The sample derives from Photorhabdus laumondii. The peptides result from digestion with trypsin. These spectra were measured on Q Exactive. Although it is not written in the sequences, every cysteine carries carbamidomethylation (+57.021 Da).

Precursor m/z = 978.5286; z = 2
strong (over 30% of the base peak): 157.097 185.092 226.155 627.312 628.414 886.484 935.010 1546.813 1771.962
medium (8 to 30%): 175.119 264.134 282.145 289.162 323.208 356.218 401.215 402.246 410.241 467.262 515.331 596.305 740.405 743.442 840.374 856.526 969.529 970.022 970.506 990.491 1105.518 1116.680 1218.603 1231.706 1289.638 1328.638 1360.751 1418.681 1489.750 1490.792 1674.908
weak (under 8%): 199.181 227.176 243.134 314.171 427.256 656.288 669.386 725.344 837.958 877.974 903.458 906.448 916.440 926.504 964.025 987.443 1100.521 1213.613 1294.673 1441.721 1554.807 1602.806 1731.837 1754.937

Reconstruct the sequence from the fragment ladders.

Taking the precursor at m/z 978.5286 with its charge of 2+, we get a neutral mass of 1955.043 Da.

Reading the y ions from the C-terminus, with water plus a proton (19.018) as the start:
y1 175.119: +156.101 = R
y2 289.162: +114.043 = N
y3 402.246: +113.084 = L/I
y4 515.331: +113.085 = L/I
y5 628.414: +113.083 = L/I
y6 743.442: +115.028 = D
y7 856.526: +113.084 = L/I
y9 1116.680: +260.154 = a gap consistent with F + L/I
y10 1231.706: +115.026 = D
y11 1360.751: +129.045 = E
y ion 1546.813: +186.062 = a gap consistent with W, or A + D, or E + G
y ion 1674.908: +128.095 = K
y ion 1771.962: +97.054 = P
Step from the final y ion to the whole peptide (MH+): 184.09 = a gap consistent with P + S

b ions, from the N-terminus, starting at a proton (1.007):
b2 185.092: +184.085 = a gap consistent with P + S
b3 282.145: +97.053 = P
b4 410.241: +128.096 = K
b5 467.262: +57.021 = G
b6 596.305: +129.043 = E
b7 725.344: +129.039 = E
b8 840.374: +115.030 = D
b9 987.443: +147.069 = F
b10 1100.521: +113.078 = L/I
b11 1213.613: +113.092 = L/I
b12 1328.638: +115.025 = D
b13 1441.721: +113.083 = L/I
b14 1554.807: +113.086 = L/I
Subtract the last b ion from the whole peptide (MH+, less water): 383.23 = a gap (residues unknown)

Combined: (184.085 Da)PKGEEDFLLDLLLNR. These steps give only the mass of each gap. Each L may be isoleucine.

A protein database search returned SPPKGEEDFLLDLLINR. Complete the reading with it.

184.085: SP, 184.085 by calculation
Its calculated mass is 1955.036 Da, and the precursor gives 1955.043.

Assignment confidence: 99%
Peak assignments: 157.097 is a2 | 175.119 is y1 | 185.092 is b2 | 226.155 is internal-PK | 264.134 is b3-H2O | 282.145 is b3 | 289.162 is y2 | 323.208 is internal-PPK | 402.246 is y3 | 410.241 is b4 | 467.262 is b5 | 515.331 is y4 | 596.305 is b6 | 628.414 is y5 | 656.288 is internal-PKGEED | 725.344 is b7 | 743.442 is y6 | 837.958 is y14++ | 840.374 is b8 | 856.526 is y7 | 877.974 is y15-NH3++ | 886.484 is y15++ | 926.504 is y16-NH3++ | 935.010 is y16++ | 969.529 is prec-H2O++ | 970.022 is prec-NH3++ | 987.443 is b9 | 1100.521 is b10 | 1116.680 is y9 | 1213.613 is b11 | 1231.706 is y10 | 1328.638 is b12 | 1360.751 is y11 | 1441.721 is b13 | 1546.813 is y13 | 1554.807 is b14 | 1674.908 is y14 | 1754.937 is y15-NH3 | 1771.962 is y15
Likely interfering peptide: IIELAEALDSYIPEPER, charge 2, m/z 979.51; its peaks: 227.176 is b2 | 356.218 is b3 | 401.215 is y3 | 627.312 is y5 | 669.386 is b6 | 740.405 is y6 | 903.458 is y7 | 990.491 is y8 | 1105.518 is y9 | 1218.603 is y10 | 1289.638 is y11 | 1418.681 is y12 | 1602.806 is y14 | 1731.837 is y15